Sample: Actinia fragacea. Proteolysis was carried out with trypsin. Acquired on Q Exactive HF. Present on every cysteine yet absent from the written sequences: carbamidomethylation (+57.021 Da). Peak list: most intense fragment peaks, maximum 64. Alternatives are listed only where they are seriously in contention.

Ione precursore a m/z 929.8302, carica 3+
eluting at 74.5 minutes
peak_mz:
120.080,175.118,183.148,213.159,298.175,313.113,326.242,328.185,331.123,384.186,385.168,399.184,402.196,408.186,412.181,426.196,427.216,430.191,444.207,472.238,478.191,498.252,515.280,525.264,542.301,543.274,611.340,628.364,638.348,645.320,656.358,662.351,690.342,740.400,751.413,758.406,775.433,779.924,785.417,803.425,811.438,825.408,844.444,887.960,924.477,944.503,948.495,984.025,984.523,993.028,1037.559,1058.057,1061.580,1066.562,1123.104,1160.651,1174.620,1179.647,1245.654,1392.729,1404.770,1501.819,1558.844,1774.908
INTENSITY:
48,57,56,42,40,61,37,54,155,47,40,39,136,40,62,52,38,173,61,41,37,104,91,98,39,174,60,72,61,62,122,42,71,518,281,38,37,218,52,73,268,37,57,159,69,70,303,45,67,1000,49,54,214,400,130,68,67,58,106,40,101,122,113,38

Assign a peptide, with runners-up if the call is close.
AGSDVLLFPLSEGPPFVIHAPTGPVNR
Reliability: near certain
Other possibilities: nothing close

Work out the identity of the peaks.
y1 = 175.118; y5 = 542.301; y7 = 740.400; y8 = 811.438; y9 = 948.495; y10 = 1061.580; y11 = 1160.651; y13 = 1404.770; y14 = 1501.819; y14^2+ = 751.413; y15 = 1558.844; y15^2+ = 779.924; y16^2+ = 844.444; y17 = 1774.908; y17^2+ = 887.960; y18^2+ = 944.503; y19^2+ = 993.028; y20^2+ = 1066.562; y21^2+ = 1123.104; y22^2+ = 1179.647; b4 = 331.123; b5 = 430.191; b6 = 543.274; b7 = 656.358; b8 = 803.425; y19-18^2+ = 984.025; y19-17^2+ = 984.523; y20-17^2+ = 1058.057; b4-18 = 313.113; b5-18 = 412.181; b6-18 = 525.264; b7-18 = 638.348; b8-18 = 785.417; a5 = 402.196; a6 = 515.280; a7 = 628.364; a8 = 775.433; internal VL = 213.159; internal PLS = 298.175; internal VLL = 326.242; internal DVL = 328.185; internal PLSE = 427.216; imm. F = 120.080

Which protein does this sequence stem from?
Aminopeptidase W07G4.4 (LOC116302420, A0A6P8IMG4, Actinia tenebrosa), residues 56 to 82.